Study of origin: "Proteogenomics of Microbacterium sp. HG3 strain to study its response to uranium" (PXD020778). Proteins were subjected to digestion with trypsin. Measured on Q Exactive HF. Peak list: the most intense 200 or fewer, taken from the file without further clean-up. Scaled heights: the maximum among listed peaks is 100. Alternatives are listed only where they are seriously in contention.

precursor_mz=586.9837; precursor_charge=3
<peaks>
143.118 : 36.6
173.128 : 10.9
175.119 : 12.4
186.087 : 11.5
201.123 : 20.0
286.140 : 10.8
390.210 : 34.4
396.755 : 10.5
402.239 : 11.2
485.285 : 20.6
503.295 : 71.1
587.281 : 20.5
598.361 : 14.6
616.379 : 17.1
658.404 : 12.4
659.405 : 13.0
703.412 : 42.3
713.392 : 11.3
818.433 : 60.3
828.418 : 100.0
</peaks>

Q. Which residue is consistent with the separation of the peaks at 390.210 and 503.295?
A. Gap of 113.085 observed, consistent with residue mass 113.084 for leucine or isoleucine (L/I).

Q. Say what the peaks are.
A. y_1 +R 175.12 | y_3 +NT 390.21 | y_4 +L 503.30 | y_5 +L 616.38 | y_6 +S 703.41 | y_7 +D 818.43 | b_5 485.29 | b_6 +I 598.36 | b_7 +D 713.39 | b_8 +D 828.42 | LS-CO internal 173.13 | LS internal 201.12

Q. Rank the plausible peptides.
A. RAGLSIDDLDSLLNTR
How sure: 99%
Lower-ranked matches: none in contention